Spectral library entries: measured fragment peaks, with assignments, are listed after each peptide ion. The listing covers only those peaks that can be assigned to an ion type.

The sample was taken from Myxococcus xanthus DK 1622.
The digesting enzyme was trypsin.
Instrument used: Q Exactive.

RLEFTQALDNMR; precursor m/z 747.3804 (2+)
(112.087; 9) = immonium R-NH3
(120.081; 18) = immonium F
(157.109; 14) = y1-H2O
(157.134; 26) = internal AL-CO
(158.092; 10) = y1-NH3
(175.119; 59) = y1
(185.129; 25) = internal AL
(399.236; 15) = b3
(403.177; 9) = y3-NH3
(420.202; 90) = y3
(738.371; 19) = prec-H2O^2+
(738.867; 100) = prec-NH3^2+
(775.412; 10) = b6
(846.446; 15) = b7
(1057.537; 11) = b9-NH3
(1074.557; 58) = b9
(1095.521; 15) = y9
(1188.610; 13) = b10
(1224.580; 13) = y10
(1319.636; 9) = b11
(1337.661; 13) = y11
Confidence in the match: high